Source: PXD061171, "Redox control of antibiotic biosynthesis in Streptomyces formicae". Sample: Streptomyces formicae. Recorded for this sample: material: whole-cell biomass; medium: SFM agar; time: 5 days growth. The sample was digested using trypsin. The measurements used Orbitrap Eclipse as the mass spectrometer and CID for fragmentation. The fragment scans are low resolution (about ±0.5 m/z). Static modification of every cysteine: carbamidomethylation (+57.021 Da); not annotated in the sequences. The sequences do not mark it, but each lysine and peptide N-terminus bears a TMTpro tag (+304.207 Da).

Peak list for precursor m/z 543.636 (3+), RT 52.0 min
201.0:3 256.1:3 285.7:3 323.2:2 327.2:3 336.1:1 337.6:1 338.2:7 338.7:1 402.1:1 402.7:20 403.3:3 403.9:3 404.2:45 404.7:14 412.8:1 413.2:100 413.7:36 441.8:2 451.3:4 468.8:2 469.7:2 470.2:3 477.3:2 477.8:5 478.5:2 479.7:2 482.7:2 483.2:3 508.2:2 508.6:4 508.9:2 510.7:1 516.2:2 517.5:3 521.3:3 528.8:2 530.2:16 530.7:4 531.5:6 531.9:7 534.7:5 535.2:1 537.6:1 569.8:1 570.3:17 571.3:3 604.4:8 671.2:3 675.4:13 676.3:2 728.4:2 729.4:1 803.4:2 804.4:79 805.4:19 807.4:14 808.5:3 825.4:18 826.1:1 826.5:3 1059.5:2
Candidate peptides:
1. ALDAEPGTPVQAR 0.99
Formula: C64[13C]7H118N18[15N]2O23 | Calculated mass: 1627.8854 Da | Matched intensity: 73% | Bonds covered: 6 of 12 | Protein's organism: Streptomyces formicae | Measured neutral mass: 1627.886 Da
Peak annotations: 285.7 = y(5)++; 327.2 = y(6)-H2O++; 402.7 = b(5)++; 404.2 = y(8)-H2O++; 413.2 = y(8)++; 451.3 = b(6)++; 468.8 = y(9)-H2O++; 477.8 = y(9)++; 479.7 = b(7)++; 521.3 = b(8)-H2O++; 530.2 = b(8)++; 570.3 = y(5); 571.3 = y(5) 13C; 604.4 = b(3); 671.2 = y(6); 675.4 = b(4); 676.3 = b(4) 13C; 728.4 = y(7); 729.4 = y(7) 13C; 804.4 = b(5); 805.4 = b(5) 13C; 807.4 = y(8)-H2O; 825.4 = y(8); 1059.5 = b(8)